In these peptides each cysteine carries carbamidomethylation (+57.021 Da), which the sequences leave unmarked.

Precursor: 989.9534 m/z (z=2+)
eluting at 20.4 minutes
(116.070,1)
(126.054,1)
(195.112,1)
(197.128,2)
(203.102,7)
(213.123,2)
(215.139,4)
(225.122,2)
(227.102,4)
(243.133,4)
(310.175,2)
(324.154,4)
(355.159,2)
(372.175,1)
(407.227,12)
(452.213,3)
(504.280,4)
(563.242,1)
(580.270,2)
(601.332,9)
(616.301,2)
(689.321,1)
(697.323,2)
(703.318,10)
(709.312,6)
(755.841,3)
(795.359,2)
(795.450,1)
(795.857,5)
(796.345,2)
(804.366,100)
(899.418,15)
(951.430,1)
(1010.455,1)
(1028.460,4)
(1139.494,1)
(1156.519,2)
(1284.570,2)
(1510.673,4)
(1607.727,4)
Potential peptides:
1. ELEPPEQQEPGERQEPS, probability 99%
Formula: C82H127N23O34
Calculated mass: 1977.8916 Da
Precursor mass error: +0.3 ppm
Matched intensity: 79%
Order not fixed by the main ion series: E1-L2, P5-E6, P10-E12, R13-E15, P16-S17
Fragment ions:
y2	203.10
y5	616.30
y8	899.42
y9	1028.46
y10	1156.52
y11	1284.57
y13	1510.67
y13 2+	755.84
y14	1607.73
y14 2+	804.37
b2	243.13
b3	372.18
b8	951.43
y9-H2O	1010.46
y10-NH3	1139.49
y14-H2O 2+	795.36
y14-NH3 2+	795.86
b2-H2O	225.12
a2	215.14
int(PP)	195.11
int(EP)	227.10
int(EPP)	324.15
int(PEQ)	355.16
int(PPEQ)	452.21
int(PPEQQ)	580.27
int(PGERQE)	697.32
int(PPEQQE)	709.31

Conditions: Taxonomy: Homo sapiens. Experimental condition: material: urine; clinical group: healthy; extract: endogenous peptide fraction (ultrafiltrate); fraction: fraction 6; method: LC-MS/MS, Q Exactive. MS2 fragmentation method: HCD.